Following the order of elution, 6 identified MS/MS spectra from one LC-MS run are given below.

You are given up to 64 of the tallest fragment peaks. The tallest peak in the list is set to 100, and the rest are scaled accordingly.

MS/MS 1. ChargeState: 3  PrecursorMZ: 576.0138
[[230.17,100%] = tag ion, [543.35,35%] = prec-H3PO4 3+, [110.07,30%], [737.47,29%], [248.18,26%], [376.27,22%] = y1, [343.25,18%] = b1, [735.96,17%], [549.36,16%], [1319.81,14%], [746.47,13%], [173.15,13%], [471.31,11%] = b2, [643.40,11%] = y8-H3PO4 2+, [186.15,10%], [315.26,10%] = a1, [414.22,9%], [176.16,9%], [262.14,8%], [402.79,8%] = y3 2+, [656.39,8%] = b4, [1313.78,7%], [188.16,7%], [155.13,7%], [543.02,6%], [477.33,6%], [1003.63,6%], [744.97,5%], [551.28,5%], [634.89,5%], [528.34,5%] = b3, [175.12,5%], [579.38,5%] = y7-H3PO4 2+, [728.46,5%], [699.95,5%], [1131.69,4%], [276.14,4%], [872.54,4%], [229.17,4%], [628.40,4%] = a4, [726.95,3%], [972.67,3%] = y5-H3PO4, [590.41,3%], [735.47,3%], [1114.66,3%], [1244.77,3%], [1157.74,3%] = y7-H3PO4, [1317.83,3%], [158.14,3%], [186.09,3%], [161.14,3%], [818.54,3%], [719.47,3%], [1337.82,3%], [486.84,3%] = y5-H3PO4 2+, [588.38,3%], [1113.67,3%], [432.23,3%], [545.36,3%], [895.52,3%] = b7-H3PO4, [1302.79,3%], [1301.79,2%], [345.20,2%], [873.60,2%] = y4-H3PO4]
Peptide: [TMT6plex]-LQGQVS[Phospho]AK[TMT6plex]K[TMT6plex]
Estimated confidence: confident, 99%

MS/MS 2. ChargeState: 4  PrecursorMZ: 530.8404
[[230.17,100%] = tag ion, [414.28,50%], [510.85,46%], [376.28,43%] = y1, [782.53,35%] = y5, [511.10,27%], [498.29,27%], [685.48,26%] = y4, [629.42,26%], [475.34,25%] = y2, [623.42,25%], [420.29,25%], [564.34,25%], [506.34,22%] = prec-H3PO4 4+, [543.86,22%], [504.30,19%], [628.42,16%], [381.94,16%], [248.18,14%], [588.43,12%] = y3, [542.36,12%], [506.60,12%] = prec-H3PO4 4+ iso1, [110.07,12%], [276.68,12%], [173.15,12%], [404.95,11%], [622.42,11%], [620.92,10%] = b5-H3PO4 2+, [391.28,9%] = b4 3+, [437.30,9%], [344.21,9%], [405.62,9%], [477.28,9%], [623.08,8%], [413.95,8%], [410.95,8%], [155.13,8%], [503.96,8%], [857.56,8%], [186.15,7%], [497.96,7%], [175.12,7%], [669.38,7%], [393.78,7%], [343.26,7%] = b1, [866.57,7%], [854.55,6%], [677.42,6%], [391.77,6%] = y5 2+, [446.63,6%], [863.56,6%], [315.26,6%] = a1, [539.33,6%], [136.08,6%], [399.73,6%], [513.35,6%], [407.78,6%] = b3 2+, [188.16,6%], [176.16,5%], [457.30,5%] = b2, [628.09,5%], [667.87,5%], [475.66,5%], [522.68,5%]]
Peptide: [TMT6plex]-LNK[TMT6plex]K[TMT6plex]S[Phospho]PPLVK[TMT6plex]
Estimated confidence: confident, 99%

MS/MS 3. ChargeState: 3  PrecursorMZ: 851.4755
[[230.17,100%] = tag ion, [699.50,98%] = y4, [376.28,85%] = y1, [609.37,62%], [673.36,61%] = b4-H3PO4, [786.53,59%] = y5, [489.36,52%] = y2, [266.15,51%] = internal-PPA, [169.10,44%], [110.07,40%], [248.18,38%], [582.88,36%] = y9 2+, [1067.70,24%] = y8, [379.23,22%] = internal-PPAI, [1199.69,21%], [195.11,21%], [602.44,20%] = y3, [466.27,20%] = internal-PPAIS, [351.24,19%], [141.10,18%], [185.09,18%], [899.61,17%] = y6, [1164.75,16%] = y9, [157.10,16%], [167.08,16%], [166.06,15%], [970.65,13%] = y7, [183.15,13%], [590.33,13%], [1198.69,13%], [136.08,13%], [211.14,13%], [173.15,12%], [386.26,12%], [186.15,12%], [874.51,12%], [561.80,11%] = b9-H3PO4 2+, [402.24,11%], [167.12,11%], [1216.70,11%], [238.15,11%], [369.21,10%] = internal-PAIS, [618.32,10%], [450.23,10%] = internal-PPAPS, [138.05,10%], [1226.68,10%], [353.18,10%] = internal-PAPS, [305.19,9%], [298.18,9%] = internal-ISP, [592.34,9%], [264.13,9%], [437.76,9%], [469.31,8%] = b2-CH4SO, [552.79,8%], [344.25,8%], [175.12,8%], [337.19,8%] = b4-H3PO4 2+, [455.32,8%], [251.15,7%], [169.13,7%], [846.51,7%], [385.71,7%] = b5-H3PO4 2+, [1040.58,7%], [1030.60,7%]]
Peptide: [TMT6plex]-RM[Oxidation]AS[Phospho]PPAPSPAPPAISPIIK[TMT6plex]
Estimated confidence: confident, 98%

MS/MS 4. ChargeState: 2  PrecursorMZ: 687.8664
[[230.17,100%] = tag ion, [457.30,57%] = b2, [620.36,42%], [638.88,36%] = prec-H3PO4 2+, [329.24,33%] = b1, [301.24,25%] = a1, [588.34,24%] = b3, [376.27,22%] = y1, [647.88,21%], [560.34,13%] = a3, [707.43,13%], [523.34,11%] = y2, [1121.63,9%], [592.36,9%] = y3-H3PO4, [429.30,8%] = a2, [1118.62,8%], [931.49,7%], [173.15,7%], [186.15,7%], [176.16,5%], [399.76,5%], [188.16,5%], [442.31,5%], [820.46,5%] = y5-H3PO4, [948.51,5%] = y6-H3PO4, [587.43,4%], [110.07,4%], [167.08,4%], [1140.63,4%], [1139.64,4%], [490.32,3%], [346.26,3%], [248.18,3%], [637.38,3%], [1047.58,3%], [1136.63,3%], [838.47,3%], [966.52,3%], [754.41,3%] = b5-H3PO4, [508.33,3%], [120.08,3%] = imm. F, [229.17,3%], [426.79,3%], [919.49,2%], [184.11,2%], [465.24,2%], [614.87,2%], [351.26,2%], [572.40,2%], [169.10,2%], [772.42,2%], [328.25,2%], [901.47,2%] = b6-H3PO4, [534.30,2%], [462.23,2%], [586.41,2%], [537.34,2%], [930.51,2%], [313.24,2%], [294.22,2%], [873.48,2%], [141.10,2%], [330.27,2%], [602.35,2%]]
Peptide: [TMT6plex]-VQMPS[Phospho]FK[TMT6plex]
Estimated confidence: confident, 99%

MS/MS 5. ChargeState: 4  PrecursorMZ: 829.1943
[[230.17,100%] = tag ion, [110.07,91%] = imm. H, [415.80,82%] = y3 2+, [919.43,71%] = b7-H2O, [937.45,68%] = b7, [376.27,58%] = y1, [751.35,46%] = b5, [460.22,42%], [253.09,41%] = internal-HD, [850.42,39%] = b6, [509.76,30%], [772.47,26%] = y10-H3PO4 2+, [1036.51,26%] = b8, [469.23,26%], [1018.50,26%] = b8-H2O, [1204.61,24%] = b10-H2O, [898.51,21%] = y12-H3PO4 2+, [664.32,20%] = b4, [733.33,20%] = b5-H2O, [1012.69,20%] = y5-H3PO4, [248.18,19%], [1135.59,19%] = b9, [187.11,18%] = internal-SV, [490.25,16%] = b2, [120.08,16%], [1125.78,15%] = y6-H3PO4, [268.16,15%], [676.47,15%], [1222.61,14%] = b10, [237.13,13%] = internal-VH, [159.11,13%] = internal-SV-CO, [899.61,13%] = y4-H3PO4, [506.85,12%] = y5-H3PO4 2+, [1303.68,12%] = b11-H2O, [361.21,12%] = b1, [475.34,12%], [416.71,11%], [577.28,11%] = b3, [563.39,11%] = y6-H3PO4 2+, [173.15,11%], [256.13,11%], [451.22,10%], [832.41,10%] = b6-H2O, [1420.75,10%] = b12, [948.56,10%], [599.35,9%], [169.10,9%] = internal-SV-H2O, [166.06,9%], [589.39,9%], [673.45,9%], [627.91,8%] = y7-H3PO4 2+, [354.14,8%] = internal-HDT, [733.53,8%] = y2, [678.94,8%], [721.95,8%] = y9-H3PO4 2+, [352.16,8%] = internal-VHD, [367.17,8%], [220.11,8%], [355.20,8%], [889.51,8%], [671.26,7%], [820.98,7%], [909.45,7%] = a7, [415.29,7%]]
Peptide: [TMT6plex]-MESSSVSVVSVVHDTSTELLS[Phospho]PK[TMT6plex]K[TMT6plex]
Estimated confidence: confident, 99%

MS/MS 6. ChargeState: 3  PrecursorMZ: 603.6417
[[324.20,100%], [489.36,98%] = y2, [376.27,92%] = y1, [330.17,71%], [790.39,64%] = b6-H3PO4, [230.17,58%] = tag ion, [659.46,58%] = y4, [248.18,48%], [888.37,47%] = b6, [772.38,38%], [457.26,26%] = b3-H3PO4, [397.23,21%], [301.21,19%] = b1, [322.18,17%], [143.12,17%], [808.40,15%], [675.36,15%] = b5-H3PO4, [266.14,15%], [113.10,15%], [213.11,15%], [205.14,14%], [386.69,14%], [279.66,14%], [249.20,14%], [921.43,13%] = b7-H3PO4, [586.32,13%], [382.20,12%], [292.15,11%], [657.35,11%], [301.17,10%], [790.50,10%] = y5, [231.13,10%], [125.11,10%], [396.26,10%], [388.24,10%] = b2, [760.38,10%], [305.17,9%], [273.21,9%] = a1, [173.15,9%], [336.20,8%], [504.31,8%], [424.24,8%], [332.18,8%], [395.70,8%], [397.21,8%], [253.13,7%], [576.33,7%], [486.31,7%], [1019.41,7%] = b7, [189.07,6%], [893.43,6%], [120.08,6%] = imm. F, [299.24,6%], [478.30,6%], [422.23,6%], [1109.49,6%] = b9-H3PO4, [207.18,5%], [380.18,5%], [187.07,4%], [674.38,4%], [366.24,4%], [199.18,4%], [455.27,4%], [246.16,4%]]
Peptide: [TMT6plex]-ASS[Phospho]FADMMGILK[TMT6plex]
Estimated confidence: probable, 95%

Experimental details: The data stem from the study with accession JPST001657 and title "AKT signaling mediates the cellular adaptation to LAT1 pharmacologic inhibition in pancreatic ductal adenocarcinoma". The biological source of the sample is Homo sapiens. Proteins were subjected to digestion with trypsin. Run on Q Exactive.